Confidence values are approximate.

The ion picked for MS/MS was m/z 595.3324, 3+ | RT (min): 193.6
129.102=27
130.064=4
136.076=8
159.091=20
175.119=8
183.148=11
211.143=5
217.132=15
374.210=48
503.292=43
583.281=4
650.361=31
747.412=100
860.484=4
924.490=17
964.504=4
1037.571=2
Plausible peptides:
1) VKNPGLWELPFGVTAR (90%)
Modifications: none | Theoretical neutral mass: 1782.9781 Da | Cleavages seen: 5 of 15 | Taxon: Pseudomonas putida | Observed mass: 1782.975 Da | Residues whose order the peaks leave open: V1-E8, G12-A15
Annotated peaks:
y1: 175.119
y5: 503.292
y6: 650.361
y7: 747.412
y7++: 374.210
b8: 924.490
b9: 1037.571
b2-NH3: 211.143
immonium W: 159.091

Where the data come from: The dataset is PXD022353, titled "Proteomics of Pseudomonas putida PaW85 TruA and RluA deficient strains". The biological source of the sample is Pseudomonas putida KT2440. The proteins had been digested by trypsin. The instrument in this experiment was LTQ Orbitrap XL.